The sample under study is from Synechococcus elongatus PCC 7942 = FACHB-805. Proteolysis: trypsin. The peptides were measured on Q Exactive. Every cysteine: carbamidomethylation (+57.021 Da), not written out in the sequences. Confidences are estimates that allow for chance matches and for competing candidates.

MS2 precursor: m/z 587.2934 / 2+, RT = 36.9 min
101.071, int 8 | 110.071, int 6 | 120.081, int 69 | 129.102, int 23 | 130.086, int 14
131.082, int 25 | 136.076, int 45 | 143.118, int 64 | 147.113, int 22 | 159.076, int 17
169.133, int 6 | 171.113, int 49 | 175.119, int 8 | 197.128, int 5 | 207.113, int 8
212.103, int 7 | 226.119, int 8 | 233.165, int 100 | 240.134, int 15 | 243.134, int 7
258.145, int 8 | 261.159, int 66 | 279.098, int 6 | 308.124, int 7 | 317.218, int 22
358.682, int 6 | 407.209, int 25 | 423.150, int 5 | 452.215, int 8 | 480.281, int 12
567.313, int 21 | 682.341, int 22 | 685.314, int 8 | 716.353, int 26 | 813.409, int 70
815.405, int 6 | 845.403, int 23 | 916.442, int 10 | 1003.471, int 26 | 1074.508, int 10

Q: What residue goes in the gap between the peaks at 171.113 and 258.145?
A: The gap amounts to 87.032; the matching residue is serine (S) at residue mass 87.032.

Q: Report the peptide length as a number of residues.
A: It contains 11 residues.

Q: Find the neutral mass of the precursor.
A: 1172.572 Da, calculated as (m/z − 1.00728) × 2.

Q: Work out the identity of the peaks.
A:
mz,ion
147.113,y1
317.218,y3
480.281,y4
567.313,y5
682.341,y6
845.403,y7
916.442,y8
1003.471,y9
1074.508,y10
171.113,b2
258.145,b3
129.102,y1-H2O
130.086,y1-NH3
240.134,b3-H2O
143.118,a2
131.082,int(AS-CO)
159.076,int(AS)
279.098,int(YD)
308.124,int(SYG)
423.150,int(DSYG)
136.076,immonium Y

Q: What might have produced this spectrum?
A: VASAYDSYGLK
Match probability: 0.99